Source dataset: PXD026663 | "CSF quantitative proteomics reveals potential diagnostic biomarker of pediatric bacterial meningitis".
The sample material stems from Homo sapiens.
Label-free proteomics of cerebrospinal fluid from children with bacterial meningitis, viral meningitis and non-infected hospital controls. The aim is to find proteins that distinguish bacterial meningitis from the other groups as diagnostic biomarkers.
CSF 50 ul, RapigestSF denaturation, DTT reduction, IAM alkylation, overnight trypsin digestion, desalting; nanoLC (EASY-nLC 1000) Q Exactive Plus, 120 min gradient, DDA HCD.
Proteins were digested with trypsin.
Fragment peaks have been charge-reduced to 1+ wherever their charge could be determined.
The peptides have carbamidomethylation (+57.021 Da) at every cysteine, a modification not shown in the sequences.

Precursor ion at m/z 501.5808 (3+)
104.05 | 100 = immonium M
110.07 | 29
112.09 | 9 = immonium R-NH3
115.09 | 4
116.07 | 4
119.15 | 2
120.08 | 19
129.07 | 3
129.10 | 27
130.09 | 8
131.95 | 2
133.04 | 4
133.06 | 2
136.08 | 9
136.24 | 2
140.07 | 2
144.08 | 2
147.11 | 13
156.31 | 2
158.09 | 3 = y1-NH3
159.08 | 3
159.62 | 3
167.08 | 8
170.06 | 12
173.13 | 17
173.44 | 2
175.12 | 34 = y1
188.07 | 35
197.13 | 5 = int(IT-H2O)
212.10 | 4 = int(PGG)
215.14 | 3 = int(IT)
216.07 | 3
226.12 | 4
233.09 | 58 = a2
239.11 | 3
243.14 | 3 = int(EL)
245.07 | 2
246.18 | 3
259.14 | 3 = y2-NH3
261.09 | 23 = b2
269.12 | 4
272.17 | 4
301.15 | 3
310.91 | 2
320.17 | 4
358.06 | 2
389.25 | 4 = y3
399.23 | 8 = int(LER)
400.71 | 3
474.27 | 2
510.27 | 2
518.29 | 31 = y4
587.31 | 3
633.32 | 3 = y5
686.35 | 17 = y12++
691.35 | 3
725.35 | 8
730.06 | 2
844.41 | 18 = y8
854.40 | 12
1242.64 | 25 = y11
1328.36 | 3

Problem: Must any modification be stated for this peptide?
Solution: Yes, it bears deamidation on N9.

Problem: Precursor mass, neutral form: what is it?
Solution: Take the m/z, subtract 1.00728, multiply what remains by 3, and you get 1501.721 Da.

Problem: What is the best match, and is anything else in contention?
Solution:
1) MELERPGGN(deam)EITR (confident)

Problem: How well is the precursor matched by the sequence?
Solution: The theoretical value, m/z 501.5804, yields a relative error of +0.7 ppm.